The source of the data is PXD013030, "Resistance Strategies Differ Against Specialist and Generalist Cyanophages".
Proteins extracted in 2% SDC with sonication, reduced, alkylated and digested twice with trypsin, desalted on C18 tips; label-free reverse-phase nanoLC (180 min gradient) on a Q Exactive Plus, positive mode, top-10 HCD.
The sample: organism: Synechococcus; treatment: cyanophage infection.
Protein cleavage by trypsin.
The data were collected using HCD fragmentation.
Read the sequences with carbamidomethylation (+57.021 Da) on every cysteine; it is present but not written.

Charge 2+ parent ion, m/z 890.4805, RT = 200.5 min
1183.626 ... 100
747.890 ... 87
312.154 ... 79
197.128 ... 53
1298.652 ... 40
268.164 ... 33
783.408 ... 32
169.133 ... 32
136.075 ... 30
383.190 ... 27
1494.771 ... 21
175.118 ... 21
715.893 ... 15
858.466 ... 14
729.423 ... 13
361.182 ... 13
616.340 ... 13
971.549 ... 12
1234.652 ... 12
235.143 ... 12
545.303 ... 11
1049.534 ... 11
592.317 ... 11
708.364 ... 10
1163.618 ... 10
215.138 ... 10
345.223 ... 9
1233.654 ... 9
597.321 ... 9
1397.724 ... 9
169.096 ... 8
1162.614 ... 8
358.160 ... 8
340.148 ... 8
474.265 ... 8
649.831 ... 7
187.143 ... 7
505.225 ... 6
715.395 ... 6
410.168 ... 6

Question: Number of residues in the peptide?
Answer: 17 residues in total.

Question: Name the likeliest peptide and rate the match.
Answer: ITAPVDPDLELAAIADR
P(correct): 99%
Alternatives: n/a

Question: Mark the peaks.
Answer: y1 = 175.118; y3 = 361.182; y4 = 474.265; y5 = 545.303; y6 = 616.340; y7 = 729.423; y8 = 858.466; y9 = 971.549; y11 = 1183.626; y11++ = 592.317; y12 = 1298.652; y12++ = 649.831; y13 = 1397.724; y14 = 1494.771; y14++ = 747.890; y15++ = 783.408; b2 = 215.138; b6 = 597.321; b2-H2O = 197.128; b3-H2O = 268.164; a2 = 187.143; internal-AP = 169.096; internal-PVD = 312.154; internal-DLE-H2O = 340.148; internal-DLE = 358.160; internal-APVD = 383.190